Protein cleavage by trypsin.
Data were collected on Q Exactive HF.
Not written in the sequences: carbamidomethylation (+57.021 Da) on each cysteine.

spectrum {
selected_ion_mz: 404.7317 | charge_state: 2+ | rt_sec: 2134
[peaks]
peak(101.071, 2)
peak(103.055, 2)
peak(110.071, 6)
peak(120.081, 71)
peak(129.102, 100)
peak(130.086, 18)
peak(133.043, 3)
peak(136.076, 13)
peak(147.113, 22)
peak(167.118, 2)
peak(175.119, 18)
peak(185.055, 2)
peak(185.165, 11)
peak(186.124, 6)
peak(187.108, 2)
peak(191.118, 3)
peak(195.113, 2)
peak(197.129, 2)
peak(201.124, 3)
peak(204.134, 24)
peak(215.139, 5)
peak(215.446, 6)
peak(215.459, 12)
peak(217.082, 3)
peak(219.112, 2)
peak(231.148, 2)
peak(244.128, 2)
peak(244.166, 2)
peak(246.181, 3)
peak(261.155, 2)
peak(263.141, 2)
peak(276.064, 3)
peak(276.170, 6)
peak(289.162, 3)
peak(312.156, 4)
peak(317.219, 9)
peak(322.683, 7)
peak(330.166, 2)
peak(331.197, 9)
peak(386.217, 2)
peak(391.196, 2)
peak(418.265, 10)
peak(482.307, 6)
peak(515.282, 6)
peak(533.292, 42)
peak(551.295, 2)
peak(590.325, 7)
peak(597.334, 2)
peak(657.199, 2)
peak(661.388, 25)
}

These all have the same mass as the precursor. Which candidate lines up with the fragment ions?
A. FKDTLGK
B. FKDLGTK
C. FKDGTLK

Answer: A, FKDTLGK. The counts of b and y ions that match are 9 for A, 7 for B and 7 for C.

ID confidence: 99%
Peak assignments: y1+ at 147.11, y2+ at 204.13, y3+ at 317.22, y4+ at 418.27, y5+ at 533.29, y6+ at 661.39, y6++ at 331.20, b2+ at 276.17, b3+ at 391.20, y1-H2O+ at 129.10, y1-NH3+ at 130.09, y2-H2O+ at 186.12, y2-NH3+ at 187.11, y4-NH3++ at 201.12, y5-H2O+ at 515.28, y6-NH3++ at 322.68, internal TL-H2O at 197.13, internal TL at 215.14, internal DT at 217.08, internal KD at 244.13, internal DTL-H2O at 312.16, internal DTL at 330.17, Imm-F at 120.08